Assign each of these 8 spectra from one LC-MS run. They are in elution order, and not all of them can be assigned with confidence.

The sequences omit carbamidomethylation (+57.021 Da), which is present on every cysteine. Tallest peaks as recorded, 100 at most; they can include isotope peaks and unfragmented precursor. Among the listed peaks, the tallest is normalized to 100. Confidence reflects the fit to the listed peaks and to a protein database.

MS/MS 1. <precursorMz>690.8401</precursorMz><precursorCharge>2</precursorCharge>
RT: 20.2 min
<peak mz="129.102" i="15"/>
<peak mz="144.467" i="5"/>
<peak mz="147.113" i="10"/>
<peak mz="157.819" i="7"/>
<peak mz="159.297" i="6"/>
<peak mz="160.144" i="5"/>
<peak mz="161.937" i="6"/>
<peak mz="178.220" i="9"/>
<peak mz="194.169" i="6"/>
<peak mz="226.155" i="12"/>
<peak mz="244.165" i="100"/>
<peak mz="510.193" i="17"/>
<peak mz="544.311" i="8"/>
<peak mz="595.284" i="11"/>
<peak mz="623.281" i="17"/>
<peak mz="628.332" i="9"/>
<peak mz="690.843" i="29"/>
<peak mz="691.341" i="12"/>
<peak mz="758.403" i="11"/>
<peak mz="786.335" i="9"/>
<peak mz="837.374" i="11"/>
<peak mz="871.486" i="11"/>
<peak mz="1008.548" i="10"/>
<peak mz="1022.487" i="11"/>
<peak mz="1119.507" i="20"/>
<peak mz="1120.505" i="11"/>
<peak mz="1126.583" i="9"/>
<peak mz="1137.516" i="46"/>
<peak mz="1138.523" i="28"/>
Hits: {"LAEFFNQATDPK": "40%", "other": "60%"}
Annotated peaks: 129.10 y1-H2O, 147.11 y1, 226.16 y2-H2O, 244.17 y2, 690.84 precursor(2+), 691.34 precursor(2+) iso1, 1022.49 b9, 1119.51 b10-H2O, 1120.51 b10-H2O iso1, 1137.52 b10, 1138.52 b10 iso1

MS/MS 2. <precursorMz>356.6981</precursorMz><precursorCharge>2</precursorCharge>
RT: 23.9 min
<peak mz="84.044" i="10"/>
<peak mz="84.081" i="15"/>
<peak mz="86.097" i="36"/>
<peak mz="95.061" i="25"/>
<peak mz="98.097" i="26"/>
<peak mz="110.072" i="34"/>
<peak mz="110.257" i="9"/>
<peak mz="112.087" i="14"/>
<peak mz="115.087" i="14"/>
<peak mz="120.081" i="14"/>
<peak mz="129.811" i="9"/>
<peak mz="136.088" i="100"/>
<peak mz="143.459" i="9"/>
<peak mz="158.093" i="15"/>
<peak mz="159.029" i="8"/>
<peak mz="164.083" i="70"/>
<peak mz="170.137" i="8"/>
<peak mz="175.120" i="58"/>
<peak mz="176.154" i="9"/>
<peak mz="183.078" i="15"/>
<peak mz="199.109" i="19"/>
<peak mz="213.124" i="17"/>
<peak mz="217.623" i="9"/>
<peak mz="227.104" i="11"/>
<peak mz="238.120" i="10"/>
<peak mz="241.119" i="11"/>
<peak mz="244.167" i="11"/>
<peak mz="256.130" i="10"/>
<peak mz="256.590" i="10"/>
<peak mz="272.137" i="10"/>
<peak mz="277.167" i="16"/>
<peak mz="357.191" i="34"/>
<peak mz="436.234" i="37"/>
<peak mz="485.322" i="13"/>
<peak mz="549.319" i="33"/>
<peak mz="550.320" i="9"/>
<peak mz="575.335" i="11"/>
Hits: none found

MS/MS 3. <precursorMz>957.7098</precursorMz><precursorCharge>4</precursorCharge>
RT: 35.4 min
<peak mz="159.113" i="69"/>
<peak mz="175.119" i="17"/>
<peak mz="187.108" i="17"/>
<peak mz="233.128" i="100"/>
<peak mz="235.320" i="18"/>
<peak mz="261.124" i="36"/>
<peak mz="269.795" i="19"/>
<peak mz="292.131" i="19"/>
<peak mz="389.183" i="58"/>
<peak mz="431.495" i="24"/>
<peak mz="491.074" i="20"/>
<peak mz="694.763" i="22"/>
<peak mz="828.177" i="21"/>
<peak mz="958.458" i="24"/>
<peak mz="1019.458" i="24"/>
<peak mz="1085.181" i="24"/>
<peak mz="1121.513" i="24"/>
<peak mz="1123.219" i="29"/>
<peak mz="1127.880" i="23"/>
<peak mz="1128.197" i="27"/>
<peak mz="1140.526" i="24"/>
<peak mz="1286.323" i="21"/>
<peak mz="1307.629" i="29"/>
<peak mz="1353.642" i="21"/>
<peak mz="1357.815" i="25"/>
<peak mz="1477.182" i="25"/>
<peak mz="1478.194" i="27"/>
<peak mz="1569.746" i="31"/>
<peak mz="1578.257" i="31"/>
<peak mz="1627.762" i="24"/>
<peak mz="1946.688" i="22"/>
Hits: no confident match

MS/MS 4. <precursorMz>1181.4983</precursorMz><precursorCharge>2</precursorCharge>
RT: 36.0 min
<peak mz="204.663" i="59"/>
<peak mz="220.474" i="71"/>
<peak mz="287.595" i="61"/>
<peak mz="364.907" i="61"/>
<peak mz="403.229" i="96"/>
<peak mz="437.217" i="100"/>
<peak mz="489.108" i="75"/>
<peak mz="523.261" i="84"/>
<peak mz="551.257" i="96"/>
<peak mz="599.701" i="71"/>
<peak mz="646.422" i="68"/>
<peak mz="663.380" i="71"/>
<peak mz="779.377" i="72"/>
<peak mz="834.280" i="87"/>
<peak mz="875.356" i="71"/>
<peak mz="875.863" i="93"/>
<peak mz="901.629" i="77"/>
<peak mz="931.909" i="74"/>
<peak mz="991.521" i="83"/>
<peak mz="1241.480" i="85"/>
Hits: unidentified

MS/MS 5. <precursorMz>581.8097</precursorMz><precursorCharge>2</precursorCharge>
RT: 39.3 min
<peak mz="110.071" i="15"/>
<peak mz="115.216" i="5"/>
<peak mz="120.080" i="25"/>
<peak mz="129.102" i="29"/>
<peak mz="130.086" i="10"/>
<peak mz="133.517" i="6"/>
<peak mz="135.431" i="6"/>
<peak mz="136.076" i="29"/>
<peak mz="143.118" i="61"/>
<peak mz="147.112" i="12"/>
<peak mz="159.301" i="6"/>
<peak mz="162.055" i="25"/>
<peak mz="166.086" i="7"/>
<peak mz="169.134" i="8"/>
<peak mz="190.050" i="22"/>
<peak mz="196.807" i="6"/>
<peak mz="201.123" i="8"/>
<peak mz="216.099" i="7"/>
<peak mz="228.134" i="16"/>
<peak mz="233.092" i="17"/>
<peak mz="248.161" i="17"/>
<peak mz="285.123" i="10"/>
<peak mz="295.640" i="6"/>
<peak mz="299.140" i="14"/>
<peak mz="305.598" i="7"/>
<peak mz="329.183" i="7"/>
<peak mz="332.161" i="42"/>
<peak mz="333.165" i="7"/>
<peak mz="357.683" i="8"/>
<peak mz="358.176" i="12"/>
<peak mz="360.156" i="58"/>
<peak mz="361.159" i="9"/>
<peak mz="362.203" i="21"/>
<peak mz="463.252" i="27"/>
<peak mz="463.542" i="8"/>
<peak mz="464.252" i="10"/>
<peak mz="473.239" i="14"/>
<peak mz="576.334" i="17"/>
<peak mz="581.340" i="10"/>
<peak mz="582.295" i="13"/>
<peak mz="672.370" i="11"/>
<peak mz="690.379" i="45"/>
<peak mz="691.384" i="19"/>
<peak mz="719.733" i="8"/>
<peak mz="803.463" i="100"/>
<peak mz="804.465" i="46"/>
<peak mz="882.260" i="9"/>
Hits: not identified

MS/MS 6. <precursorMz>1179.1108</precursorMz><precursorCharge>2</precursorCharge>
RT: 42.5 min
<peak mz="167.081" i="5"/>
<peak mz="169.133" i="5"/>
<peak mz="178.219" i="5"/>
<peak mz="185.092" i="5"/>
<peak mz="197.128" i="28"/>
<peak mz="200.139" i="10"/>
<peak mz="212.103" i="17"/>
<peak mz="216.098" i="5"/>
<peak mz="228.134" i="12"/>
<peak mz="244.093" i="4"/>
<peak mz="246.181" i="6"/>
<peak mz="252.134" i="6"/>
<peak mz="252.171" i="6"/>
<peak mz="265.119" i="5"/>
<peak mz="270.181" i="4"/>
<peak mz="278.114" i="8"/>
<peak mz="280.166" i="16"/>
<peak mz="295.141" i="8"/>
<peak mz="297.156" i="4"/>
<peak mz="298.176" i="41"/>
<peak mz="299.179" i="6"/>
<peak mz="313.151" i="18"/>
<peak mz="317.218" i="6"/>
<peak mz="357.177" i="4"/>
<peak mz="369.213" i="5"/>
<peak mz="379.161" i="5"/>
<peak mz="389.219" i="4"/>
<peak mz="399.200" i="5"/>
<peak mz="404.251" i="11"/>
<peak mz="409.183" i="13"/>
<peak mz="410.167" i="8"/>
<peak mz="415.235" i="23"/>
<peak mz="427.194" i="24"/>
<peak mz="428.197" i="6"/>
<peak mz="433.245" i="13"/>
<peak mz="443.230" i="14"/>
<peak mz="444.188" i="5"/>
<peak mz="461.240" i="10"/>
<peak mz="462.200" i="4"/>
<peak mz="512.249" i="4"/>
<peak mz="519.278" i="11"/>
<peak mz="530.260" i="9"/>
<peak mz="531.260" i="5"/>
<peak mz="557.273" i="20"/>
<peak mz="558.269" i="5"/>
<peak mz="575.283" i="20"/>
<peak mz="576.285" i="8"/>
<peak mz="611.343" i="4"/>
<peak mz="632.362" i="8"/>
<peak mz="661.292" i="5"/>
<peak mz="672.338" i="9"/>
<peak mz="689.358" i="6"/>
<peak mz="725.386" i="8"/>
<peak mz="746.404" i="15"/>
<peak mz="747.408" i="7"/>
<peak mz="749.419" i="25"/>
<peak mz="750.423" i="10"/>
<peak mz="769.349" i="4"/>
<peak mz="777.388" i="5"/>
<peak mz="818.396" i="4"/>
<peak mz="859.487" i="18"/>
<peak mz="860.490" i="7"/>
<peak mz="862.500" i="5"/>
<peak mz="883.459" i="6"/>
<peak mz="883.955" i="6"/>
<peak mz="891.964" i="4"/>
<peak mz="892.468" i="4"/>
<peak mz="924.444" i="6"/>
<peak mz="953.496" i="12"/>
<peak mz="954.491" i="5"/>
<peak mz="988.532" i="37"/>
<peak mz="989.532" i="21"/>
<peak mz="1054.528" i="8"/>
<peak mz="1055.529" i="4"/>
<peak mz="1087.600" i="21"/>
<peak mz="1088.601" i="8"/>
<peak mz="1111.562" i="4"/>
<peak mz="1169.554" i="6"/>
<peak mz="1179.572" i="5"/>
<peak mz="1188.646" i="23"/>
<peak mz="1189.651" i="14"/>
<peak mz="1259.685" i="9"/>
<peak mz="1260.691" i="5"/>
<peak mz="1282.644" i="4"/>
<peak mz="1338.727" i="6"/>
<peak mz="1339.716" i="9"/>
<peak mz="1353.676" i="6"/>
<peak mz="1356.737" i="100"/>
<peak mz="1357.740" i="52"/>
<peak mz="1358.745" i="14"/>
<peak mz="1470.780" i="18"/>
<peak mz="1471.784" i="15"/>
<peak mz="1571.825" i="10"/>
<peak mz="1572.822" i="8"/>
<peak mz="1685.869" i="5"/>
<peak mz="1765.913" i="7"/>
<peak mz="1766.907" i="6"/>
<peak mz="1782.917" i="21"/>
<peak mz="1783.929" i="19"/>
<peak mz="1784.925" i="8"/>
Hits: unassigned

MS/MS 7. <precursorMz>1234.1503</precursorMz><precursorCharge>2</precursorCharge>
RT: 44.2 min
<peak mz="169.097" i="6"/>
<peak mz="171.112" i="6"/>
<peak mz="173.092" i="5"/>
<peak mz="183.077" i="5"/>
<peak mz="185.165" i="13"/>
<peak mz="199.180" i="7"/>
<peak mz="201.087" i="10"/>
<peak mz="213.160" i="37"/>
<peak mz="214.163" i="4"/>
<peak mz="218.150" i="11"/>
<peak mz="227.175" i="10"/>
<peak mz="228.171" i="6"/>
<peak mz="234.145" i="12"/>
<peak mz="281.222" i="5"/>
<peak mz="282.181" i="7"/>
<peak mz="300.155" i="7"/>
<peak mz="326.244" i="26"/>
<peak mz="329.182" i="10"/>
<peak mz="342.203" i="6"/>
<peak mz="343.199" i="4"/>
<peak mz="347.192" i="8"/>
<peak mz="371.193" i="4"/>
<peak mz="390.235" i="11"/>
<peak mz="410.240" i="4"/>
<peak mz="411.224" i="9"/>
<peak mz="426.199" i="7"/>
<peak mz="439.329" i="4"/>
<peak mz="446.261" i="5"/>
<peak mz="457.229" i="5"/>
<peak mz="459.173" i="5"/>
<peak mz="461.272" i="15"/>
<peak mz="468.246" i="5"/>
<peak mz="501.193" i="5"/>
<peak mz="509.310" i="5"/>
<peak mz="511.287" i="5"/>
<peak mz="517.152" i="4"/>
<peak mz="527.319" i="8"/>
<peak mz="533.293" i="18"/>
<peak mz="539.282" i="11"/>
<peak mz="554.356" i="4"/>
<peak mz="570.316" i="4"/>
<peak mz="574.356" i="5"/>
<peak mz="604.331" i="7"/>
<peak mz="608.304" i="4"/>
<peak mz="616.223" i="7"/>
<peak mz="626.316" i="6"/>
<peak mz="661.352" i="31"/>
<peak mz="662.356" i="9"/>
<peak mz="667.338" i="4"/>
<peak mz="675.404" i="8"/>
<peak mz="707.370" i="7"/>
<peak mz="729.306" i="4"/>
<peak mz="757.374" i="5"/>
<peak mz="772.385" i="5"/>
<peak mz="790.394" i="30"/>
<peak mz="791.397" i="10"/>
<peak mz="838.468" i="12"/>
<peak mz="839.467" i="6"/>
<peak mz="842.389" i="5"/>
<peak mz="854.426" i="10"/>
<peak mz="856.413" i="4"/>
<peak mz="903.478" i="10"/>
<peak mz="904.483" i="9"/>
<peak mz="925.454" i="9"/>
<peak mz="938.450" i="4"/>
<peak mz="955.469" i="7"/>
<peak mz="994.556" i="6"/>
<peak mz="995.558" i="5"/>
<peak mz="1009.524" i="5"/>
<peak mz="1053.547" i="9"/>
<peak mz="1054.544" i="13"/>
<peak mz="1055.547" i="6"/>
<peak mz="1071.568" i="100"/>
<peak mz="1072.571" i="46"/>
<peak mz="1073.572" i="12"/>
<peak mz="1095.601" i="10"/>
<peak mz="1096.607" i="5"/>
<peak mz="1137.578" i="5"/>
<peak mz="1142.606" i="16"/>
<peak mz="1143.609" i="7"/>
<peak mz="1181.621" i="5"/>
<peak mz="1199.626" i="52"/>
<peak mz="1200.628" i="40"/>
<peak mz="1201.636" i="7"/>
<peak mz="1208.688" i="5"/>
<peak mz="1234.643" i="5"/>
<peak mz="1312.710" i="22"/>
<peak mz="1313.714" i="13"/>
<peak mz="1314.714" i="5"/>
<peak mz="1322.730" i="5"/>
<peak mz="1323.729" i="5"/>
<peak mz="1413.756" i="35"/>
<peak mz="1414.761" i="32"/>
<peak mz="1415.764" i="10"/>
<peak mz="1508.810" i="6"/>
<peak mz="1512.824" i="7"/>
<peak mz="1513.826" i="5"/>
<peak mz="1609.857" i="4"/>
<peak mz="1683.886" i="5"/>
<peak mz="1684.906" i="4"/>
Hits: no reliable match

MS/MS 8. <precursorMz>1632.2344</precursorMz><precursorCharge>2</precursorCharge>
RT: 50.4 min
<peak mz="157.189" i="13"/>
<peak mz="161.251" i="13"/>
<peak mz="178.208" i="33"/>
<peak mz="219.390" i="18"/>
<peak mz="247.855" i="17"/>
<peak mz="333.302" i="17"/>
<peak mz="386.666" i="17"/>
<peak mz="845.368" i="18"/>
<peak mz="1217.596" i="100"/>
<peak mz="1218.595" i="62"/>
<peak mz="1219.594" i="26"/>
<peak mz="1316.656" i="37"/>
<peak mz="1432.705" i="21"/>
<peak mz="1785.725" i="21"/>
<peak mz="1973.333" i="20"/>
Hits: {"YVDNPGGGVM[+15.9949]MQAFYWDVPAGGTWWDTVK": "30%", "YVDNPGGGVMM[+15.9949]QAFYWDVPAGGTWWDTVK": "30%", "other": "40%"}
Same sequence; the site is what is uncertain.
Annotated peaks (best match): 1217.60 y11, 1218.60 y11 iso1, 1219.59 y11 iso2, 1316.66 y12

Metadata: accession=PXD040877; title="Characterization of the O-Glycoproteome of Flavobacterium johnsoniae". Species sampled: Flavobacterium johnsoniae UW101. Experimental condition: strain: UW101; extract: SDS-PAGE gel bands, trypsin digest. Proteins were digested with trypsin. The mass spectrometer used for acquisition was Orbitrap Fusion Lumos.